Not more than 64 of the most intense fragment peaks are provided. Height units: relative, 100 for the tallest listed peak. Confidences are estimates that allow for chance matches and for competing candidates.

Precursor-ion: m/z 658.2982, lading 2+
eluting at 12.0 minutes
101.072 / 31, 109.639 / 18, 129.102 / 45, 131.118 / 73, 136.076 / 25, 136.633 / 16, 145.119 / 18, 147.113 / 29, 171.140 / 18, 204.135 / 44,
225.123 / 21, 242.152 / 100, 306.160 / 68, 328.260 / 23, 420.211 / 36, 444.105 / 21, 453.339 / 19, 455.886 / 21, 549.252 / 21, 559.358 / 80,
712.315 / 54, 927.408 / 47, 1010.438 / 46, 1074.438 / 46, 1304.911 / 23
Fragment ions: y1+ +K 147.113; y2+ +G 204.135; y4+ +SE 420.211; y5+ +E 549.252; y6+ +Y 712.315; y8+ +SQ 927.408; y9+ +M[Oxidation] 1074.438; b2+ +LQ 242.152; y1-H2O+ 129.102; y9-CH4SO+ 1010.438; b2-NH3+ 225.123; immonium Q 101.072; immonium Y 136.076
Possible peptides:
#1 LQM[Oxidation]SQYESEGK: 99%
PTMs: oxidation on M3 | Calculated monoisotopic mass: 1314.5762 Da | Intensity explained: 58% | Cleavages seen: 7 of 10 | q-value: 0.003 | Neutral mass: 1314.582 Da

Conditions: For digestion, trypsin was used. Measured on Q Exactive HF (HCD).